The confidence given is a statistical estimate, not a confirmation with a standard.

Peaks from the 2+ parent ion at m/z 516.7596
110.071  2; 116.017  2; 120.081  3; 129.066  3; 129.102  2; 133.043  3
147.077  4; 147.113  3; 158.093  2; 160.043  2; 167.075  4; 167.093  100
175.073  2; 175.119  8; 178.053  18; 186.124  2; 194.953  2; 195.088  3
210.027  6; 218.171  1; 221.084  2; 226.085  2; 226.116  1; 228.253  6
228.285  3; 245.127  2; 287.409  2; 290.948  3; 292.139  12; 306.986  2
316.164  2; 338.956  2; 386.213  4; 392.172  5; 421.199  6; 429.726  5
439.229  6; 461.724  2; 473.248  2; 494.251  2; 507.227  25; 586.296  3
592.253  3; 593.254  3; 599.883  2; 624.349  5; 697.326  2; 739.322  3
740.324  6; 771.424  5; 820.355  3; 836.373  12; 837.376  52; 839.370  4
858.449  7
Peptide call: SSSFK(cam)YTR (very likely)
Elemental formula: C45H69N13O15 | Monoisotopic mass: 1031.5036 Da | Precursor error: +1.0 ppm | Intensity explained: 16% | Bonds covered: 6 of 7 | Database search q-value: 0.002 | Measured neutral mass: 1031.505 Da | Residues whose order the peaks leave open: Y6-T7
Fragment assignments: 175.119: y(1)+ | 439.229: y(3)+ | 624.349: y(4)+ | 771.424: y(5)+ | 386.213: y(5)++ | 858.449: y(6)+ | 429.726: y(6)++ | 473.248: y(7)++ | 175.073: b(2)+ | 158.093: y(1)-NH3+ | 740.324: b(6)-NH3+ | 147.077: a(2)+ | 120.081: imm. F

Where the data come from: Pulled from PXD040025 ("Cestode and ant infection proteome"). Species sampled: Temnothorax nylanderi. Protease for the digest: trypsin. Fragmentation by HCD; spectra measured on Q Exactive HF.